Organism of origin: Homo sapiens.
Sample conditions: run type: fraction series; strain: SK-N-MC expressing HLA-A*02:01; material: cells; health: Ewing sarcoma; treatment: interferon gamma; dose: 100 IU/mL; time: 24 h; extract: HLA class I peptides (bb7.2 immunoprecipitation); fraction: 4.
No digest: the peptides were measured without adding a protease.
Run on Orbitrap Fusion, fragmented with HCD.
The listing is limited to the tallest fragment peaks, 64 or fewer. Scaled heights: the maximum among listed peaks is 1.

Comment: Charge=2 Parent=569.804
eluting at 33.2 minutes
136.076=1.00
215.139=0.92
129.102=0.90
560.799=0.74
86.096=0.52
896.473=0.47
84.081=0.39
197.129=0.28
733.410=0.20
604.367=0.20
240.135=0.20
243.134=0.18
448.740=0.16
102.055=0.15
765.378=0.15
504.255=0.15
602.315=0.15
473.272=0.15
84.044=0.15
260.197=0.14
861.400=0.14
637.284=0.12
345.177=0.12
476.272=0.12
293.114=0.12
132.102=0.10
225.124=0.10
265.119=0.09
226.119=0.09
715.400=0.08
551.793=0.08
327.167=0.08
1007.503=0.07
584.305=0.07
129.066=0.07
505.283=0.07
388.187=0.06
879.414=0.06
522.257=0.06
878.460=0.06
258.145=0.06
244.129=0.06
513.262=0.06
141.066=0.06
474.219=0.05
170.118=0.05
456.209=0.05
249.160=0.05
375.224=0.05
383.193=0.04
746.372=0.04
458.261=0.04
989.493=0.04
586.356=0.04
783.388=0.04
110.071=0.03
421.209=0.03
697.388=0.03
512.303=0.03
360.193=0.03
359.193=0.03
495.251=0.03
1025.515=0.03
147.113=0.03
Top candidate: ELYEKTDKL
Confidence: almost certain, 99%
PTMs: none
Chemical formula: C51H83N11O18
Calculated monoisotopic mass: 1137.5918 Da
Share of listed intensity explained: 75%
Bond coverage: 8 of 8
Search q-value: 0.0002
From protein: Tetratricopeptide repeat protein 1 (TTC1, Q99614)
Position in protein: 197-205
Taxon: Homo sapiens
Precursor neutral mass: 1137.593 Da
Order not shown by the fragments: none
Matched peaks: 84.044 imm. E-H2O, 84.081 imm. K-NH3, 86.096 imm. L/I, 102.055 a_1, 132.102 y_1, 136.076 imm. Y, 215.139 a_2, 225.124 b_2-H2O, 240.135 internal EK-H2O, 243.134 b_2, 244.129 internal DK, 258.145 internal EK, 260.197 y_2, 265.119 internal YE-CO, 293.114 internal YE, 327.167 internal KTD-H2O, 345.177 internal KTD, 359.193 internal EKT, 375.224 y_3, 388.187 b_3-H2O, 421.209 internal YEK, 448.740 y_7++, 458.261 y_4-H2O, 473.272 internal KTDK, 474.219 internal EKTD, 476.272 y_4, 495.251 b_8-H2O++, 504.255 b_8++, 505.283 y_8++, 522.257 internal YEKT, 560.799 precursor-H2O++, 586.356 y_5-H2O, 604.367 y_5, 715.400 y_6-H2O, 733.410 y_6, 746.372 b_6-H2O, 861.400 b_7-H2O, 878.460 y_7-H2O, 879.414 b_7, 896.473 y_7, 989.493 b_8-H2O, 1007.503 b_8